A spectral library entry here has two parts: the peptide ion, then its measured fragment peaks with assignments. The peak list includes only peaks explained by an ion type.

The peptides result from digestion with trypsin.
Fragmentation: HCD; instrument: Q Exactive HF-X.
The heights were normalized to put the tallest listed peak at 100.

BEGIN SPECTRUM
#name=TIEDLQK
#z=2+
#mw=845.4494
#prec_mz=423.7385
mass/charge	intensity	Annotation
101.073	8	imm. Q
129.104	8	y1-H2O
130.089	3	y1-NH3
147.115	6	y1
187.147	100	a2
197.132	2	b2-H2O
215.142	12	b2
242.153	4	internal LQ
243.138	1	internal IE
245.081	4	internal ED
257.165	3	y2-H2O
258.148	7	y2-NH3
275.175	6	y2
340.155	4	internal IED-H2O
357.180	2	internal DLQ
358.166	4	internal IED
388.261	8	y3
503.288	7	y4
614.323	8	y5-H2O
632.334	45	y5
745.418	5	y6
END SPECTRUM
Probability: 99%

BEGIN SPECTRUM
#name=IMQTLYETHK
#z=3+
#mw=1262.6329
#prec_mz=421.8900
mass/charge	intensity	Annotation
102.057	19	imm. E
104.055	27	imm. M
110.073	15	imm. H
129.104	56	y1-H2O
130.088	34	y1-NH3
136.078	49	imm. Y
147.115	100	y1
217.140	30	a2
245.136	7	b2
266.168	9	y2-H2O
284.177	15	y2
496.259	7	y4-H2O
501.262	13	y8-H2O 2+
501.759	14	y8-NH3 2+
514.270	17	y4
677.334	30	y5
790.421	10	y6
891.469	20	y7
END SPECTRUM
Probability: 99%

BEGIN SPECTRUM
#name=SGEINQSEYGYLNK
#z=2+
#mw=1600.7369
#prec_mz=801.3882
mass/charge	intensity	Annotation
101.073	12	imm. Q
102.057	11	imm. E
129.104	16	y1-H2O
136.079	6	imm. Y
145.063	21	b2
147.115	12	y1
244.134	7	y2-NH3
246.111	6	a3
261.159	28	y2
274.107	100	b3
359.199	12	a4
374.246	24	y3
384.159	5	internal YGY
387.193	15	b4
473.244	6	a5
483.225	8	b5-H2O
484.212	7	b5-NH3
501.237	17	b5
537.312	10	y4
594.337	22	y5
612.272	10	b6-NH3
629.297	11	b6
757.399	26	y6
792.388	5	prec-H2O 2+
792.887	6	prec-H2O 2+ M+1
886.442	14	y7
973.477	51	y8
1084.520	13	y9-NH3
1101.534	17	y9
1198.551	9	y10-NH3
1215.582	46	y10
1328.672	6	y11
END SPECTRUM
Probability: 99%